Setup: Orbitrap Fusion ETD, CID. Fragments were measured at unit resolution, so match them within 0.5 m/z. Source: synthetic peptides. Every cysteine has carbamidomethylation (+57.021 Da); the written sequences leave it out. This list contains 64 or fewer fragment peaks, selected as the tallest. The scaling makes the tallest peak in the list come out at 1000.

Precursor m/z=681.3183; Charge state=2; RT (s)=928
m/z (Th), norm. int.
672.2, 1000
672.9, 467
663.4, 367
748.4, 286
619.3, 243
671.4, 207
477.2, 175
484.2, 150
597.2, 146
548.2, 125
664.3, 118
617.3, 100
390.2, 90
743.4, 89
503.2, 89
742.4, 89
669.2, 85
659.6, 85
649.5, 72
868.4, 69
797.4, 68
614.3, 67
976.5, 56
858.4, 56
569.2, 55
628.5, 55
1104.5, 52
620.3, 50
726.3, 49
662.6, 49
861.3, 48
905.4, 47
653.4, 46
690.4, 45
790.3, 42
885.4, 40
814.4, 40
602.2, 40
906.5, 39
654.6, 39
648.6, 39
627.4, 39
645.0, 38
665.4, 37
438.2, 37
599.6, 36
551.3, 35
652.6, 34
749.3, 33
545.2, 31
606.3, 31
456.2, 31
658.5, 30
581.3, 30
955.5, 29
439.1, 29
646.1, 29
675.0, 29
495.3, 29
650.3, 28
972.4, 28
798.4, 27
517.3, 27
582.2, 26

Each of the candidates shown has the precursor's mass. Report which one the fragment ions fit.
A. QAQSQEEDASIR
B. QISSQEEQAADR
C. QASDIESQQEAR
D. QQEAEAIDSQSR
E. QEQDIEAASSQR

E, which is QEQDIEAASSQR.

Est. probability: 99%
Assigned peaks: y3 390.2; y4 477.2; b4-NH3 484.2; y5 548.2; b5-NH3 597.2; b5 614.3; y11²⁺ 617.3; y6 619.3; y6 iso1 620.3; precursor-H2O²⁺ 672.2; b6-NH3 726.3; b6 743.4; y7 748.4; y7 iso1 749.3; b7-NH3 797.4; b7-NH3 iso1 798.4; b7 814.4; b8-NH3 868.4; b8 885.4; b9 972.4; y9 976.5; y10 1104.5